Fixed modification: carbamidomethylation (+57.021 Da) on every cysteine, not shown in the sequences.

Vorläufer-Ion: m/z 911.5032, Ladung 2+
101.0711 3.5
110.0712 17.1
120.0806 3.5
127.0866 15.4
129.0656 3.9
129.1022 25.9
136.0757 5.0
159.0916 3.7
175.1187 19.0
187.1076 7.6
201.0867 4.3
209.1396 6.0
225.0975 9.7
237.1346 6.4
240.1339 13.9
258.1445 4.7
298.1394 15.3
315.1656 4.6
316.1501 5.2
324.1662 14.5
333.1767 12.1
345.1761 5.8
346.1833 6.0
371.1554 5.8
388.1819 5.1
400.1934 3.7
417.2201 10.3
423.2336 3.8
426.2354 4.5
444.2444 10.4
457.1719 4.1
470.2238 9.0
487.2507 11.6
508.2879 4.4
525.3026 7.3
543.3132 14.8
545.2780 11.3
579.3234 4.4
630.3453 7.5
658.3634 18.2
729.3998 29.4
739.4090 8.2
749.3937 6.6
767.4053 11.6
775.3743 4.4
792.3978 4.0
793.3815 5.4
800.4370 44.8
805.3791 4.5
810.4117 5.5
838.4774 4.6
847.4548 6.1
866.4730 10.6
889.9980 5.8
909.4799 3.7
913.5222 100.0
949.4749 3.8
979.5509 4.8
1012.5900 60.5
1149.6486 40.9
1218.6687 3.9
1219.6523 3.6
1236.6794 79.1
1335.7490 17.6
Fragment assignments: 101.0711 imm. Q; 110.0712 imm. H; 129.0656 int AG; 175.1187 y1+; 187.1076 b2+; 209.1396 int HV-CO; 225.0975 int SH; 237.1346 int HV; 298.1394 b3-H2O+; 316.1501 b3+; 324.1662 int VSH; 346.1833 y3+; 388.1819 int SEK[+43.0058]; 400.1934 y4-NH3+; 417.2201 y4+; 423.2336 int VSHV; 470.2238 b4-NH3+; 487.2507 b4+; 545.2780 y5+; 658.3634 y6+; 729.3998 y7+; 792.3978 b7-H2O+; 793.3815 b7-NH3+; 800.4370 y8+; 810.4117 b7+; 909.4799 b8+; 913.5222 y9+; 1012.5900 y10+; 1149.6486 y11+; 1218.6687 y12-H2O+; 1219.6523 y12-NH3+; 1236.6794 y12+; 1335.7490 y13+
Proposed peptide: VSEK[+43.0058]VSHVLAALQAGNR (confidence 0.60) / [+43.0058]-VSEKVSHVLAALQAGNR (confidence 0.40)
Same sequence; the site is what is uncertain.
Species: Homo sapiens; Measured neutral mass: 1820.992 Da

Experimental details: The biological material was derived from Homo sapiens. Sample details: clinical group: histologically normal; time: adult; material: platelets; extract: SDS-PAGE gel protein fractionation; method: gel fractionation, LTQ Orbitrap Velos; fraction: 37. Protease used: trypsin. Precursors were fragmented using HCD.